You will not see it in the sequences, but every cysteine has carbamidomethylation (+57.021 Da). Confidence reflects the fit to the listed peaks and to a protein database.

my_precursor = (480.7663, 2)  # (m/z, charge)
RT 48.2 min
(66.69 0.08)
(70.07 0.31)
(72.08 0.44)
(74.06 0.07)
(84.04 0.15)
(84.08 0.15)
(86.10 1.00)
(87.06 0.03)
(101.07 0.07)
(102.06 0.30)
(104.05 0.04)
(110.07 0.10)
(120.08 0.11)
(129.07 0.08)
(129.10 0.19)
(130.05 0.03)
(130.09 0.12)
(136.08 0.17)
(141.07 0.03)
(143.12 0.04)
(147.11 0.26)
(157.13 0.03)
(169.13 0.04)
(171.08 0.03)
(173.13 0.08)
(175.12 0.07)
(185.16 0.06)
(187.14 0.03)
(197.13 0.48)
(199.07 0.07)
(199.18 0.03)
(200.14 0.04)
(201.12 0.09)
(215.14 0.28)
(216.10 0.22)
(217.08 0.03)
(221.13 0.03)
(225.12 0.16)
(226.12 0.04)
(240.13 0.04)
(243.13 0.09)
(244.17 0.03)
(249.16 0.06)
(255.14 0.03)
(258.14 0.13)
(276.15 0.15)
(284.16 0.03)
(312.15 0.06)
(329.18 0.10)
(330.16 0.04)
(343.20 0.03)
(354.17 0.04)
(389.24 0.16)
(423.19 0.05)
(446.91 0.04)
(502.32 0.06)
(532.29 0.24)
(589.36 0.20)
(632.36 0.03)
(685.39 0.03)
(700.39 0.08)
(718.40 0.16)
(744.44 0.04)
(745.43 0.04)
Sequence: ELESIIEK - very strong, 99%
PTMs: none
Molecular formula: C42H73N9O16
Monoisotopic mass: 959.5175 Da
Intensity explained: 53%
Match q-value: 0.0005
From protein: ENC6 protein (GL50803_0024372, A8BNJ4)
Position in protein: 274-281
Neutral mass: 959.518 Da
Peaks accounted for: 84.04 is imm(E-H2O), 84.08 is imm(K-NH3), 86.10 is imm(L/I), 102.06 is a(1), 129.10 is y(1)-H2O, 130.09 is y(1)-NH3, 147.11 is y(1), 173.13 is internal-SI-CO, 199.07 is internal-ES-H2O, 201.12 is internal-SI, 215.14 is a(2), 217.08 is internal-ES, 225.12 is b(2)-H2O, 243.13 is b(2), 258.14 is y(2)-H2O, 276.15 is y(2), 354.17 is b(3)-H2O, 389.24 is y(3), 502.32 is y(4), 589.36 is y(5), 700.39 is y(6)-H2O, 718.40 is y(6)

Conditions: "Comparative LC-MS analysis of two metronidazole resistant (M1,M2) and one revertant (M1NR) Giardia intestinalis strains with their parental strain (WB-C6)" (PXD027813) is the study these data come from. Sampled organism(s): Giardia lamblia ATCC 50803. Proteins were subjected to digestion with trypsin. Precursors were fragmented using HCD; instrument: Q Exactive Plus.